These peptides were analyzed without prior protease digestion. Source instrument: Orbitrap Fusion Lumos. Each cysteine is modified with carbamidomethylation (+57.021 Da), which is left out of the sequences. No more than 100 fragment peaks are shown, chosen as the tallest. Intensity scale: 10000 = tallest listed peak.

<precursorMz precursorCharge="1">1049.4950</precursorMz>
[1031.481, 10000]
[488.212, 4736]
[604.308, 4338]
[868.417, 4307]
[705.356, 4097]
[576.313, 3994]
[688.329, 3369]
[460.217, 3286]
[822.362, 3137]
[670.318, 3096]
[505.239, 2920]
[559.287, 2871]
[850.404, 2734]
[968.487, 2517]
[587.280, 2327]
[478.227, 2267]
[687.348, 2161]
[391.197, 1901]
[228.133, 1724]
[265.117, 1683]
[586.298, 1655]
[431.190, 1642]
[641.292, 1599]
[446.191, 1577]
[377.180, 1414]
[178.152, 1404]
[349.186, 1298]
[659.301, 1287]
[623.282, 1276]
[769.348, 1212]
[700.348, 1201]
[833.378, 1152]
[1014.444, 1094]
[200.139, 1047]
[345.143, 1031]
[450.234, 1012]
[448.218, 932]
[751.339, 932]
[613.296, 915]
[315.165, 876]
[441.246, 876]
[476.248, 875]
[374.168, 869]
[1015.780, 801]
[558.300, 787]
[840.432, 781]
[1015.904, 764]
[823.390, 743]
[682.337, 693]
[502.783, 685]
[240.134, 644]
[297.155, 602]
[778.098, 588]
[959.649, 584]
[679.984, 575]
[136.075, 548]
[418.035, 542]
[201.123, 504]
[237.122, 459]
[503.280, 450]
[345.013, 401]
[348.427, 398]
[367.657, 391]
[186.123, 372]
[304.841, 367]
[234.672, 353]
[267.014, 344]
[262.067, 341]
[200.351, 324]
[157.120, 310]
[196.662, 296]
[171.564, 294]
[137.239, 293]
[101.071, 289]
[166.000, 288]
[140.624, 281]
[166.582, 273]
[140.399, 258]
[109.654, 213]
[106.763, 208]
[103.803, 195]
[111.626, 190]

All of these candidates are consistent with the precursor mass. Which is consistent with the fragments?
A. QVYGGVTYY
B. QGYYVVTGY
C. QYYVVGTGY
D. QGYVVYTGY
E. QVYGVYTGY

A; QVYGGVTYY.

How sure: very strong
Annotation: 345.14 y2 | 446.19 y3 | 659.30 y6 | 822.36 y7 | 228.13 b2 | 391.20 b3 | 448.22 b4 | 505.24 b5 | 604.31 b6 | 705.36 b7 | 868.42 b8 | 641.29 y6-H2O | 431.19 b4-NH3 | 488.21 b5-NH3 | 586.30 b6-H2O | 587.28 b6-NH3 | 687.35 b7-H2O | 688.33 b7-NH3 | 850.40 b8-H2O | 101.07 a1 | 200.14 a2 | 576.31 a6 | 1031.48 prec-H2O | 201.12 int VT | 237.12 int TY-CO | 265.12 int TY | 315.17 int GGVT | 377.18 int VYGG | 136.08 immonium Y